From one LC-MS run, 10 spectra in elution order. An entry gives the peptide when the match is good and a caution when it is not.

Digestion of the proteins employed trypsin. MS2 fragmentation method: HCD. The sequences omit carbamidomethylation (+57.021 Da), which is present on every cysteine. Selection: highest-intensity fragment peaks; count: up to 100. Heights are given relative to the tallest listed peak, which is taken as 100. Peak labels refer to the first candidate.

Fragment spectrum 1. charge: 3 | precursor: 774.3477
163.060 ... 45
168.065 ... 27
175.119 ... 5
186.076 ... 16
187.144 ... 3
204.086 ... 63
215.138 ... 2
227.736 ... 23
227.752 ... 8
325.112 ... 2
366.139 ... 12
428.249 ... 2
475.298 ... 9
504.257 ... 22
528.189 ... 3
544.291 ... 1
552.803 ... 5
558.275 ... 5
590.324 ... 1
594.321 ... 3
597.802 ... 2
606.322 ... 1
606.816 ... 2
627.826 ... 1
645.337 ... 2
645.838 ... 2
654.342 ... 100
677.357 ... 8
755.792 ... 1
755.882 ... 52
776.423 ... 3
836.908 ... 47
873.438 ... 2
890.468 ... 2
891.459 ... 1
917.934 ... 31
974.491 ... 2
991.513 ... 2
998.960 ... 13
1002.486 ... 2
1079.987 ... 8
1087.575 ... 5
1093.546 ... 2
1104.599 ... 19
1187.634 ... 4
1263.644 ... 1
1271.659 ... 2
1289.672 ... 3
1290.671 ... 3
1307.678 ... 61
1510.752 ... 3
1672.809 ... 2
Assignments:
| m/z | ion |
|---|---|
| 175.119 | y1 +R |
| 475.298 | y4 +ATK |
| 590.324 | y5 +D |
| 677.357 | y6 +S |
| 776.423 | y7 +V |
| 890.468 | y8 +N |
| 991.513 | y9 +T |
| 215.138 | b2 +IT |
| 428.249 | b4 +NV |
| 873.438 | y8-NH3 |
| 974.491 | y9-NH3 |
| 187.144 | a2 |
| 168.065 | HexNAc-2H2O oxonium |
| 186.076 | HexNAc-H2O oxonium |
| 204.086 | HexNAc oxonium |
| 366.139 | HexHexNAc oxonium |
| 504.257 | Y2+++ |
| 528.189 | Hex2HexNAc oxonium |
| 552.803 | Y0++ |
| 558.275 | Y3+++ |
| 654.342 | Y1++ |
| 755.882 | Y2++ |
| 836.908 | Y3++ |
| 917.934 | Y4++ |
| 998.960 | Y5++ |
| 1104.599 | Y0 |
| 1307.678 | Y1 |
| 1510.752 | Y2 |
| 1672.809 | Y3 |
Assignment: ITN(+1216.42)VSDATKR (90%)
Modified residues: an N-glycan of composition HexNAc2Hex5 on N3 | Explained intensity: 81% | Stretches of unproven order: A7-K9

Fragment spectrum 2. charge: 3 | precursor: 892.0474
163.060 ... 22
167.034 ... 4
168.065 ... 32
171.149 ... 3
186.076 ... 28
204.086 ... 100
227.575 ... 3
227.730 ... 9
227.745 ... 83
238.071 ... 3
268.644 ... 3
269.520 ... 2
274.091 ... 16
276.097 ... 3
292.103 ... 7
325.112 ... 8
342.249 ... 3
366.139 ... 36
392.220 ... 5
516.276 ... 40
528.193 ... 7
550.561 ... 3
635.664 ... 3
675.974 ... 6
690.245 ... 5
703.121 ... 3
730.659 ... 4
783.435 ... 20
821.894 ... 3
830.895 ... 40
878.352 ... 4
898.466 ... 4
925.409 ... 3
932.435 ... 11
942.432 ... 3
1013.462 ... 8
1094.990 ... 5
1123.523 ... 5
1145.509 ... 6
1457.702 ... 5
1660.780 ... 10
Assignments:
| m/z | ion |
|---|---|
| 516.276 | y5 |
| 783.435 | y8 +PGI |
| 392.220 | y8++ |
| 898.466 | y9 +D |
| 942.432 | b9 |
| 925.409 | b9-NH3 |
| 171.149 | a2 |
| 168.065 | HexNAc-2H2O oxonium |
| 186.076 | HexNAc-H2O oxonium |
| 204.086 | HexNAc oxonium |
| 366.139 | HexHexNAc oxonium |
| 528.193 | Hex2HexNAc oxonium |
| 675.974 | Y3+++ |
| 830.895 | Y1++ |
| 932.435 | Y2++ |
| 1013.462 | Y3++ |
| 1457.702 | Y0 |
| 1660.780 | Y1 |
Assignment: VVNCSDPGIPANSK plus an N-glycan near 1216 Da; its composition is open (90%)

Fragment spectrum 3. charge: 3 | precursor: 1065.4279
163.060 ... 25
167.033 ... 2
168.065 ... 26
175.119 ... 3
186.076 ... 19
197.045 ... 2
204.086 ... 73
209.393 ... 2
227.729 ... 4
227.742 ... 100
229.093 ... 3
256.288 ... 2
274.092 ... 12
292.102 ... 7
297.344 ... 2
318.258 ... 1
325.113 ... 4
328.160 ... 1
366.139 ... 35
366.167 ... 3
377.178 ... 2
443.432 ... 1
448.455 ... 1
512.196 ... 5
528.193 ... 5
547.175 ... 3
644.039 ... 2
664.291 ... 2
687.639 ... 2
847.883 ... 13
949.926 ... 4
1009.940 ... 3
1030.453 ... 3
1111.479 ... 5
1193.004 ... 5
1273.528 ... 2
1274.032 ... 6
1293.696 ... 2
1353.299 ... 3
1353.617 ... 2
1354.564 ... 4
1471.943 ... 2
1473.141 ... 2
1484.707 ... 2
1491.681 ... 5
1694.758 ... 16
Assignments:
| m/z | ion |
|---|---|
| 175.119 | y1 +R |
| 377.178 | y3 +SD |
| 664.291 | y6 +SAE |
| 229.093 | b3 +GGN |
| 328.160 | b4 +V |
| 168.065 | HexNAc-2H2O oxonium |
| 186.076 | HexNAc-H2O oxonium |
| 204.086 | HexNAc oxonium |
| 366.139 | HexHexNAc oxonium |
| 528.193 | Hex2HexNAc oxonium |
| 847.883 | Y1++ |
| 1030.453 | Y3++ |
| 1111.479 | Y4++ |
| 1491.681 | Y0 |
| 1694.758 | Y1 |
Assignment: GGNVLLNCSAESDR carrying about 1703 Da of N-glycan of unsettled composition (90%)

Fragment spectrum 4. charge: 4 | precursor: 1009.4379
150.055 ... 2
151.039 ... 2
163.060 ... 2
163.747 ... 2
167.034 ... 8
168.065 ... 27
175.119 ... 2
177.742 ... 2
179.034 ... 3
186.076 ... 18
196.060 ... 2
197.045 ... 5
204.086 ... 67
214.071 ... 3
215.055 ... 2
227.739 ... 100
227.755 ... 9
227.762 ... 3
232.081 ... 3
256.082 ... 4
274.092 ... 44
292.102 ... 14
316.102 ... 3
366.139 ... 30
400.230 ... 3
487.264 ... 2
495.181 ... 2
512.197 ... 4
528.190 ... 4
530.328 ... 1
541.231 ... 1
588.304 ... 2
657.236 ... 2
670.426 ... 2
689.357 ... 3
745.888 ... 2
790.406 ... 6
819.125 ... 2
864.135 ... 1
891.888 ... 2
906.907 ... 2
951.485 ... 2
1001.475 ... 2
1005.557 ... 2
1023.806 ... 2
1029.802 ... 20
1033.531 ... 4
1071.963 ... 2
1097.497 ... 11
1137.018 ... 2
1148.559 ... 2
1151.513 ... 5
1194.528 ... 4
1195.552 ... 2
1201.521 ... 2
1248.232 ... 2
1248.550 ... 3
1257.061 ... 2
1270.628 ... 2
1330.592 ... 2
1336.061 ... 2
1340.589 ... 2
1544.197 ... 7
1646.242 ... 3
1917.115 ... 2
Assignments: none made
Assignment: no reliable match

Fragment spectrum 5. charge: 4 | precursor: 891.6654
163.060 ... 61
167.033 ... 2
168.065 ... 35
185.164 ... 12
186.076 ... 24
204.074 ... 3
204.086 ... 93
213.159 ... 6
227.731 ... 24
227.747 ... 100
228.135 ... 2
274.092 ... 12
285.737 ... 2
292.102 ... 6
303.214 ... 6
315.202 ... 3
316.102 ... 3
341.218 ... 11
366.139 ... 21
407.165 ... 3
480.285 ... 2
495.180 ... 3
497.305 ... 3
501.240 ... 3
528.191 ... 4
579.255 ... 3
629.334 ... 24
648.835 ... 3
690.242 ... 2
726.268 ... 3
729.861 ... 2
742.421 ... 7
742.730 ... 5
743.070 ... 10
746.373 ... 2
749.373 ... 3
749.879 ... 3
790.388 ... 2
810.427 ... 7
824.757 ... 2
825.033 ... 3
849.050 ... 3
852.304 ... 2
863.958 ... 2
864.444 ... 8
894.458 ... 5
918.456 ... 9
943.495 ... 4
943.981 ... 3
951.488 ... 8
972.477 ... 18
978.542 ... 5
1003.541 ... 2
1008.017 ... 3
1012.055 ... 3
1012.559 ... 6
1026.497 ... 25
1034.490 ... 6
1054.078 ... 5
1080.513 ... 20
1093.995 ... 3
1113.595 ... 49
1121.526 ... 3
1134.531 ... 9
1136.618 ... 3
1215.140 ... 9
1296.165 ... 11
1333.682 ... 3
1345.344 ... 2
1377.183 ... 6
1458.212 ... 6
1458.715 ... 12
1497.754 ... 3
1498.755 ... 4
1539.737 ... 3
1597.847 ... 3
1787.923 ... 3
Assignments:
| m/z | ion |
|---|---|
| 303.214 | y2 +RK |
| 629.334 | y5 +PND |
| 742.421 | y6 +I |
| 978.542 | y8 +HV |
| 1136.618 | y10 +GT |
| 213.159 | b2 +LV |
| 341.218 | b3 +Q |
| 497.305 | b5 +VG |
| 480.285 | b5-NH3 |
| 185.164 | a2 |
| 168.065 | HexNAc-2H2O oxonium |
| 186.076 | HexNAc-H2O oxonium |
| 204.086 | HexNAc oxonium |
| 366.139 | HexHexNAc oxonium |
| 528.191 | Hex2HexNAc oxonium |
| 742.730 | Y1+++ |
| 810.427 | Y2+++ |
| 864.444 | Y3+++ |
| 918.456 | Y4+++ |
| 972.477 | Y5+++ |
| 1012.055 | Y0++ |
| 1113.595 | Y1++ |
| 1215.140 | Y2++ |
| 1296.165 | Y3++ |
| 1377.183 | Y4++ |
| 1458.212 | Y5++ |
| 228.135 | int. VQ |
| 743.070 | Y1+++ isotope |
| 1012.559 | Y0++ isotope |
| 1458.715 | Y5++ isotope |
Assignment: LVQVGIYNGTHVIPNDRK carrying about 1541 Da of N-glycan of unsettled composition (90%)

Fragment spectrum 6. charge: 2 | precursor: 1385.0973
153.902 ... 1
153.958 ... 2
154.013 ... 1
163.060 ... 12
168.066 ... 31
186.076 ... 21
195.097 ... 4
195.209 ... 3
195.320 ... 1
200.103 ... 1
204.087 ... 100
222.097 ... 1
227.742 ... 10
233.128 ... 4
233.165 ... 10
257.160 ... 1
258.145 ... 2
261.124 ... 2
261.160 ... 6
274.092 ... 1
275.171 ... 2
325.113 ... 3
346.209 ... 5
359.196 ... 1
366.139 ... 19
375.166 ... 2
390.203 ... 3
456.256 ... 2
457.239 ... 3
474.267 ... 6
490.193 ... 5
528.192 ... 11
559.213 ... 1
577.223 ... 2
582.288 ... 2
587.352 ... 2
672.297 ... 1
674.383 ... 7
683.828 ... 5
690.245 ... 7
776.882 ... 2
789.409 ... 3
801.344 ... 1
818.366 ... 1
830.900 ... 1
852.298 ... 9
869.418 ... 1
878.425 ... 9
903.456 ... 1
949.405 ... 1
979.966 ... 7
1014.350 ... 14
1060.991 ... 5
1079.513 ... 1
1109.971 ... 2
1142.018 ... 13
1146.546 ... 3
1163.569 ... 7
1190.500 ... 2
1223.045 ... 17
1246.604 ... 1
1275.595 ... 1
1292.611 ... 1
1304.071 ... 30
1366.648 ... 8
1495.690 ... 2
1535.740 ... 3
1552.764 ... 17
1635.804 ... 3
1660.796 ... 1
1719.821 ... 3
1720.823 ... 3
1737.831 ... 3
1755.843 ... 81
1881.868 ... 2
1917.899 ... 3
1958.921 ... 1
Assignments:
| m/z | ion |
|---|---|
| 275.171 | y2 +QK |
| 346.209 | y3 +A |
| 474.267 | y4 +Q |
| 587.352 | y5 +I |
| 674.383 | y6 +S |
| 789.409 | y7 +D |
| 903.456 | y8 +N |
| 1163.569 | y10 +PY |
| 582.288 | y10++ |
| 1292.611 | y11 +E |
| 261.160 | b2 +FL |
| 390.203 | b3 +E |
| 1079.513 | b9 |
| 257.160 | y2-H2O |
| 258.145 | y2-NH3 |
| 456.256 | y4-H2O |
| 457.239 | y4-NH3 |
| 1146.546 | y10-NH3 |
| 1275.595 | y11-NH3 |
| 233.165 | a2 |
| 168.066 | HexNAc-2H2O oxonium |
| 186.076 | HexNAc-H2O oxonium |
| 204.087 | HexNAc oxonium |
| 366.139 | HexHexNAc oxonium |
| 528.192 | Hex2HexNAc oxonium |
| 776.882 | Y0++ |
| 878.425 | Y1++ |
| 979.966 | Y2++ |
| 1060.991 | Y3++ |
| 1142.018 | Y4++ |
| 1223.045 | Y5++ |
| 1552.764 | Y0 |
| 1755.843 | Y1 |
| 1958.921 | Y2 |
| 200.103 | int. QA |
| 233.128 | int. PY-CO |
| 261.124 | int. PY |
| 375.166 | int. PYN |
| 490.193 | int. PYND |
| 577.223 | int. PYNDS |
Assignment: FLEPYN(+1216.42)DSIQAQK (90%)
Modified residues: an N-glycan of composition HexNAc2Hex5 on N6 | Explained intensity: 73% | Stretches of unproven order: F1-L2, P4-Y5, Q12-K13

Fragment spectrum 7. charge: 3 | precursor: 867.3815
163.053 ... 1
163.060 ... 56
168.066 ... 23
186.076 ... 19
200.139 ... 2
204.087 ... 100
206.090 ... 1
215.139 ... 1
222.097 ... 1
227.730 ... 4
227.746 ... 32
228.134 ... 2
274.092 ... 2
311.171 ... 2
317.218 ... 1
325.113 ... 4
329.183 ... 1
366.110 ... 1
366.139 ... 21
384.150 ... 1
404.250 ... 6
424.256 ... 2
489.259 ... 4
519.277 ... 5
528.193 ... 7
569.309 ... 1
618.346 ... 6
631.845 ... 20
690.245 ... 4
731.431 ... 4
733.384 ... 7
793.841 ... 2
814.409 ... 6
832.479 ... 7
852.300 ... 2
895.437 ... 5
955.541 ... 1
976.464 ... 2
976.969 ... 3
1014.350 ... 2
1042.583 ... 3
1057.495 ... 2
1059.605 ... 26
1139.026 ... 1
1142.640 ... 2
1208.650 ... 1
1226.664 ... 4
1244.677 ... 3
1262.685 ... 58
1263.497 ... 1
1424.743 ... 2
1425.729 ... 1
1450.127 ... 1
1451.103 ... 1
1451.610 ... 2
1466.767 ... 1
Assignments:
| m/z | ion |
|---|---|
| 317.218 | y3 +GLK |
| 404.250 | y4 +S |
| 519.277 | y5 +D |
| 618.346 | y6 +V |
| 731.431 | y7 +I |
| 832.479 | y8 +T |
| 228.134 | b2 +NL |
| 329.183 | b3 +T |
| 311.171 | b3-H2O |
| 424.256 | b4-H2O |
| 200.139 | a2 |
| 168.066 | HexNAc-2H2O oxonium |
| 186.076 | HexNAc-H2O oxonium |
| 204.087 | HexNAc oxonium |
| 366.139 | HexHexNAc oxonium |
| 489.259 | Y2+++ |
| 528.193 | Hex2HexNAc oxonium |
| 631.845 | Y1++ |
| 733.384 | Y2++ |
| 814.409 | Y3++ |
| 895.437 | Y4++ |
| 976.464 | Y5++ |
| 1059.605 | Y0 |
| 1262.685 | Y1 |
| 215.139 | int. LT |
| 976.969 | Y5++ isotope |
Assignment: N(+1540.53)LTIVDSGLK (90%)
Modified residues: an N-glycan of composition HexNAc2Hex7 on N1 | Explained intensity: 71% | Stretches of unproven order: N1-L2, G8-K10

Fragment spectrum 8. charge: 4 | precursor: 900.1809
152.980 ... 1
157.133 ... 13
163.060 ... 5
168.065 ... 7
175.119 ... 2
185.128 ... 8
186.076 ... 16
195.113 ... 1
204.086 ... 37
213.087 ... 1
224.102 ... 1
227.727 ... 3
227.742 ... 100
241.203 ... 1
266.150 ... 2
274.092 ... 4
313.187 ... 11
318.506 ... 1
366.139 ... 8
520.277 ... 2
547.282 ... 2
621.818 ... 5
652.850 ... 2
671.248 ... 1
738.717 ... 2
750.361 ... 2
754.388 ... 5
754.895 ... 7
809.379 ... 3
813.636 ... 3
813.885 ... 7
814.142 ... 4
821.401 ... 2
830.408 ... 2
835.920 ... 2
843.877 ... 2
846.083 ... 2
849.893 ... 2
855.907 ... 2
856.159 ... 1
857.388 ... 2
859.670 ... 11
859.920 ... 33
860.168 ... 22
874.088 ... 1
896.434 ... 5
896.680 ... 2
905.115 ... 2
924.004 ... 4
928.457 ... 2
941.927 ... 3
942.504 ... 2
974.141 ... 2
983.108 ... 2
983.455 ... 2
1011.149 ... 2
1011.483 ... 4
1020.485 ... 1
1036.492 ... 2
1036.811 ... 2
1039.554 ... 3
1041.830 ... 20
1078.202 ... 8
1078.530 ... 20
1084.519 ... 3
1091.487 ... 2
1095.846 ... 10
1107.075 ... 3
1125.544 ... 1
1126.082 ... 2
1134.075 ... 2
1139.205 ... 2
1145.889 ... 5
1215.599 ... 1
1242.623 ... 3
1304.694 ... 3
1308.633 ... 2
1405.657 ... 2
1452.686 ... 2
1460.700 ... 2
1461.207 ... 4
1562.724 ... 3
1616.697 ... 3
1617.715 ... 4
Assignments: none made
Assignment: unknown

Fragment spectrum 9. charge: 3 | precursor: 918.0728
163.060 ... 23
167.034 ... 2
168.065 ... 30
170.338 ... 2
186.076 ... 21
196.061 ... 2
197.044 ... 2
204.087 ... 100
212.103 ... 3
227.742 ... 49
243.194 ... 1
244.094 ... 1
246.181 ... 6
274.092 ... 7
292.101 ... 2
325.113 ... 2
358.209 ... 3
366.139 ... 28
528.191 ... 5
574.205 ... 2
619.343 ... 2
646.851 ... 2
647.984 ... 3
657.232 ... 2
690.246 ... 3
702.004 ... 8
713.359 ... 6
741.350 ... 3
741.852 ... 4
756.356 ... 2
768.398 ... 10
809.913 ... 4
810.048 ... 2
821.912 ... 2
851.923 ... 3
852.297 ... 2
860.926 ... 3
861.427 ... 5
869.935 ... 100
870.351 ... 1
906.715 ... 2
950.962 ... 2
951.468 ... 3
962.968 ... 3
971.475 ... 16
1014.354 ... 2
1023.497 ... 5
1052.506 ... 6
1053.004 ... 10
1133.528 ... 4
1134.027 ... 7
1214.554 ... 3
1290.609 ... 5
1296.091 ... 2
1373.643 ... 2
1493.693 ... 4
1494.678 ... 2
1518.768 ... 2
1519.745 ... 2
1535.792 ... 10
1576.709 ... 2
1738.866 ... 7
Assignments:
| m/z | ion |
|---|---|
| 246.181 | y2 +VK |
| 619.343 | y5 +PFE |
| 646.851 | y11++ |
| 244.094 | b2 +NE |
| 1290.609 | b11 |
| 168.065 | HexNAc-2H2O oxonium |
| 186.076 | HexNAc-H2O oxonium |
| 204.087 | HexNAc oxonium |
| 366.139 | HexHexNAc oxonium |
| 528.191 | Hex2HexNAc oxonium |
| 647.984 | Y2+++ |
| 702.004 | Y3+++ |
| 768.398 | Y0++ |
| 869.935 | Y1++ |
| 971.475 | Y2++ |
| 1052.506 | Y3++ |
| 1133.528 | Y4++ |
| 1214.554 | Y5++ |
| 1535.792 | Y0 |
| 1738.866 | Y1 |
| 1053.004 | Y3++ isotope |
| 1134.027 | Y4++ isotope |
Assignment: NESVRPFSPFEVK with an N-glycan of about 1216 Da, composition not settled (90%)

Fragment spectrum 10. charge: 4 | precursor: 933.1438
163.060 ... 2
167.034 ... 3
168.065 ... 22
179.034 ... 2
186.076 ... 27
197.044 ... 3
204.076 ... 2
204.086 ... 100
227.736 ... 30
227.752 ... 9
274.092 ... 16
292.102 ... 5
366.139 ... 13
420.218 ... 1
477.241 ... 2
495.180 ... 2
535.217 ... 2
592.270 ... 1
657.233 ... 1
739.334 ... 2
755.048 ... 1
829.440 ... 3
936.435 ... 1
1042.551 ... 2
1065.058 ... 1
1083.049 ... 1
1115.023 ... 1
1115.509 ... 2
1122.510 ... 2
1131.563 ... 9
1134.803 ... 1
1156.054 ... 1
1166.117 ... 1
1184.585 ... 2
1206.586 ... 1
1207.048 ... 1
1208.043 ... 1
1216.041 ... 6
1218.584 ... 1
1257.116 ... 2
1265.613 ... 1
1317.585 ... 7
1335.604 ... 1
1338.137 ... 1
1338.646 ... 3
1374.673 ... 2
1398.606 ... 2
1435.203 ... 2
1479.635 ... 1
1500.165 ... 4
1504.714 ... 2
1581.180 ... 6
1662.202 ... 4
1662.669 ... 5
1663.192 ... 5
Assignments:
| m/z | ion |
|---|---|
| 477.241 | y5 |
| 592.270 | y6 +D |
| 739.334 | y7 +F |
| 1131.563 | y11 |
| 1218.584 | y12 +S |
| 1374.673 | y14 +GV |
| 168.065 | HexNAc-2H2O oxonium |
| 186.076 | HexNAc-H2O oxonium |
| 204.086 | HexNAc oxonium |
| 366.139 | HexHexNAc oxonium |
| 1216.041 | Y1++ |
| 1317.585 | Y2++ |
| 1398.606 | Y3++ |
| 1479.635 | Y4++ |
Assignment: AMNSSSFEGVSGHVVFDASGSR carrying about 1502 Da of N-glycan of unsettled composition (90%)